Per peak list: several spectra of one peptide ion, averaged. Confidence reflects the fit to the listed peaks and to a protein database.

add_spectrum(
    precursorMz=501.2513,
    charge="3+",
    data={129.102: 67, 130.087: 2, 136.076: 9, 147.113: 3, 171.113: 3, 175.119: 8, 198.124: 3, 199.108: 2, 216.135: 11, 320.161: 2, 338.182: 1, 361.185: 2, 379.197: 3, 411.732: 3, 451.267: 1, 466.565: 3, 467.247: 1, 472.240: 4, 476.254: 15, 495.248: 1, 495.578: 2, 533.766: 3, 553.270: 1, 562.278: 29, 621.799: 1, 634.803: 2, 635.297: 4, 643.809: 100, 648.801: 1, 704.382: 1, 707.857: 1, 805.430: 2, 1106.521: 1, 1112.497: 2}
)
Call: SKYGDETNRLYR
Confidence in the match: secure
Mods: none; Chemical formula: C64H100N20O22; Monoisotopic mass: 1500.7321 Da; Protein match: Ferrienterobactin receptor (fepA, P05825); Order taken from the database: T7-R9
Fragment ions:
175.119	y1+
338.182	y2+
451.267	y3+
411.732	y6++
476.254	y7++
533.766	y8++
562.278	y9++
643.809	y10++
707.857	y11++
472.240	y11+++
216.135	b2+
379.197	b3+
704.382	y5-NH3+
805.430	y6-NH3+
467.247	y7-H2O++
1106.521	y9-NH3+
553.270	y9-H2O++
634.803	y10-H2O++
635.297	y10-NH3++
198.124	b2-H2O+
199.108	b2-NH3+
361.185	b3-H2O+
495.248	prec-H2O+++
495.578	prec-NH3+++
136.076	Y immonium

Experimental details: Sample: Escherichia coli. The peptide ions were fragmented by HCD.